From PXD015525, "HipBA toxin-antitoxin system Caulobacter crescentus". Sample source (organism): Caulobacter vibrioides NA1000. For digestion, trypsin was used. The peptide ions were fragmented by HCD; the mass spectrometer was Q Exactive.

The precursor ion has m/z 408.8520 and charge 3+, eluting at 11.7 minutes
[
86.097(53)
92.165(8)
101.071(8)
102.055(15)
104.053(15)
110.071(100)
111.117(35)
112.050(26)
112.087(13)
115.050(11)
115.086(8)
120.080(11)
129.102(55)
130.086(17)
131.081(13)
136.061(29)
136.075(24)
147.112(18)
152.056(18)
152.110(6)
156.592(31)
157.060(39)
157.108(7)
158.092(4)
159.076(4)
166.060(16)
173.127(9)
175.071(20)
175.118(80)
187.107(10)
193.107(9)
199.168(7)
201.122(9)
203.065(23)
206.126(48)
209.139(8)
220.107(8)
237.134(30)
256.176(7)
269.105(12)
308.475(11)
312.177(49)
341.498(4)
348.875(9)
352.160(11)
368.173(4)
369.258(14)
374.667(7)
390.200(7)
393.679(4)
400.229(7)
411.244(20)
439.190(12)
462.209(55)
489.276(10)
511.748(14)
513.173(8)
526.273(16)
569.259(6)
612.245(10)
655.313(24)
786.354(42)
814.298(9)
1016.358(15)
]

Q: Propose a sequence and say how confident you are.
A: SDVHMEDVHR
Probability: 99%

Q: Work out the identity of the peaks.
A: 102.055: immonium E, 104.053: immonium M, 110.071: immonium H, 112.087: immonium R-NH3, 156.592: y2(2+), 157.108: y1-H2O, 158.092: y1-NH3, 175.071: a2, 175.118: y1, 203.065: b2, 206.126: y3(2+), 209.139: int(VH-CO), 237.134: int(VH), 269.105: int(HM), 308.475: y7(3+), 312.177: y2, 341.498: y8(3+), 352.160: int(DVH), 368.173: int(VHM), 393.679: y6(2+), 411.244: y3, 439.190: b4, 462.209: y7(2+), 511.748: y8(2+), 513.173: int(HMED), 526.273: y4, 569.259: y9(2+), 655.313: y5, 786.354: y6, 814.298: b7